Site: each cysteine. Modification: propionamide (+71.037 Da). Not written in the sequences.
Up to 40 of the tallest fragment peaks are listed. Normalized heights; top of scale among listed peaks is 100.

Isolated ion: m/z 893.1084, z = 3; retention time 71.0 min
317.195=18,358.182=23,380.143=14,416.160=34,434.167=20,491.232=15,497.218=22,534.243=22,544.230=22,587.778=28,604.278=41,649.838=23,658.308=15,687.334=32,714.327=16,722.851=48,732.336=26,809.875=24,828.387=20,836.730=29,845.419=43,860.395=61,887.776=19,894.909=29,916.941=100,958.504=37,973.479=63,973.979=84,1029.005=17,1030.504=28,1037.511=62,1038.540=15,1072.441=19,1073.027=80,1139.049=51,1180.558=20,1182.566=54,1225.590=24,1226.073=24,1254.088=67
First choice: AVGSSMAQLLTCAAQGNEHYTGVAAR
Certainty: highly likely
Modified residues: only the fixed ones; Formula: C111H181N35O38S2; Theoretical neutral mass: 2676.2748 Da; Mass error: +10.7 ppm; Bond coverage: 12 of 25; From protein: Talin-2 (TLN2, Q9Y4G6); Position in protein: 1099-1124; Species: Homo sapiens
Assigned peaks:
317.195=18 <y3>,358.182=23 <none>,380.143=14 <none>,416.160=34 <none>,434.167=20 <none>,491.232=15 <none>,497.218=22 <none>,534.243=22 <none>,544.230=22 <none>,587.778=28 <y11^2>,604.278=41 <b7>,649.838=23 <none>,658.308=15 <none>,687.334=32 <y13^2>,714.327=16 <b8-18>,722.851=48 <y14^2>,732.336=26 <b8>,809.875=24 <y15^2>,828.387=20 <b9-17>,836.730=29 <none>,845.419=43 <b9>,860.395=61 <y16^2>,887.776=19 <none>,894.909=29 <none>,916.941=100 <y17^2>,958.504=37 <b10>,973.479=63 <y18^2>,973.979=84 <y18^2 M+1>,1029.005=17 <y19-17^2>,1030.504=28 <none>,1037.511=62 <y19^2>,1038.540=15 <none>,1072.441=19 <none>,1073.027=80 <y20^2>,1139.049=51 <none>,1180.558=20 <none>,1182.566=54 <none>,1225.590=24 <y23^2>,1226.073=24 <none>,1254.088=67 <y24^2>

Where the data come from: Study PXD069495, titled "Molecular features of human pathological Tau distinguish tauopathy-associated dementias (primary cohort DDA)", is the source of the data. The sample was sourced from Homo sapiens. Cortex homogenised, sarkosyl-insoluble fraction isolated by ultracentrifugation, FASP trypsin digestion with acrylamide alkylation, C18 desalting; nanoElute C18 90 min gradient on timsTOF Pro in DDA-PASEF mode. Enzymatic digestion was performed using trypsin. Mass spectrometer used: timsTOF Pro.